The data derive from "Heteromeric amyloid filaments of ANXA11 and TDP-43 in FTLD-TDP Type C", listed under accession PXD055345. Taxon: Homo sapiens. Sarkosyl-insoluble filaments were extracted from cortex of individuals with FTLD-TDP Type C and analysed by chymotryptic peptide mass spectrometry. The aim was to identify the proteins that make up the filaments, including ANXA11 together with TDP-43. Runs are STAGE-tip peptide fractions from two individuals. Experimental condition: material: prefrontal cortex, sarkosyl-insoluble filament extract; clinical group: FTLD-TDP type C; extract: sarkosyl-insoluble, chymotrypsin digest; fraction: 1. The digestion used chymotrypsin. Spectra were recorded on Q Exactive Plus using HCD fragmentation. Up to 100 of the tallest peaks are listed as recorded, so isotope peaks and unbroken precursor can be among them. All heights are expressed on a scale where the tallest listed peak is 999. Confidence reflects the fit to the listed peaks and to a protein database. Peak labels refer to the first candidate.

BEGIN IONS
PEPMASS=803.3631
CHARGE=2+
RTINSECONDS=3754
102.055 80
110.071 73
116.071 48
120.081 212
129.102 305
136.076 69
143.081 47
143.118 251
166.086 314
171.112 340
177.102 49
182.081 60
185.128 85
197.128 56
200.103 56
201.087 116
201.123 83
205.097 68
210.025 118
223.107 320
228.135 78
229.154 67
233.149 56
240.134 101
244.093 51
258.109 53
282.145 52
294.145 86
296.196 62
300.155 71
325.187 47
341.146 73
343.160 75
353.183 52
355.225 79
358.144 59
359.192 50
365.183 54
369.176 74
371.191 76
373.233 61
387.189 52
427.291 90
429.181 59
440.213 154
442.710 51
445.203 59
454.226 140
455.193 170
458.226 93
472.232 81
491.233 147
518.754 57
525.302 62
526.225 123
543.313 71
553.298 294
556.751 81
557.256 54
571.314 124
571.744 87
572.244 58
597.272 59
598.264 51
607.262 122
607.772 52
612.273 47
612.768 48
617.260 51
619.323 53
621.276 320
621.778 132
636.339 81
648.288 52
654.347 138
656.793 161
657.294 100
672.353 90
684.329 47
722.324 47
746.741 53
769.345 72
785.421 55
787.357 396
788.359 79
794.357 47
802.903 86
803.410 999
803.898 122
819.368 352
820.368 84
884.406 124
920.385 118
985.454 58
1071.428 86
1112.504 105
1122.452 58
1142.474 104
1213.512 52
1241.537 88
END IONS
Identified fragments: y1 +F at 166.086; y2 +G at 223.107; y3 +A at 294.145; y4 +A at 365.183; y7 +PME at 722.324; y8 +P at 819.368; b2 +VA at 171.112; b3 +G at 228.135; b4 +D at 343.160; b8 at 787.357; b9 +P at 884.406; b9++ at 442.710; b10++ +P at 491.233; b11 +M at 1112.504; b11++ at 556.751; b12 +E at 1241.537; b12++ at 621.276; b13++ +A at 656.793; y2-H2O at 205.097; y6-H2O at 607.262; b8-H2O at 769.345; b12-H2O++ at 612.273; b12-NH3++ at 612.768; b13-NH3++ at 648.288; a2 at 143.118; precursor-H2O++ at 794.357; int(AA) at 143.081; int(AAG) at 200.103; int(EA) at 201.087; int(AGD) at 244.093; int(PME) at 358.144; int(PMEA) at 429.181; int(DSKN) at 445.203; int(PPME) at 455.193; int(PPMEAA) at 597.272; Imm-E at 102.055; Imm-F at 120.081; b11++ 13C at 557.256; b12++ 13C at 621.778; b13++ 13C at 657.294; b8 13C at 788.359; y8 13C at 820.368
Leading candidate: VAGDSKNDPPMEAAGF
Estimated probability: 0.99
Mods: none | Elemental formula: C68H104N18O25S | Calculated mass: 1604.7141 Da | Precursor mass error: -1.5 ppm | Intensity explained: 48% | Backbone bonds with an ion: 11 of 15 | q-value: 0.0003 | Observed mass: 1604.712 Da | Termini: one end was not made by the enzyme | Order not fixed by the main ion series: V1-A2, S5-D8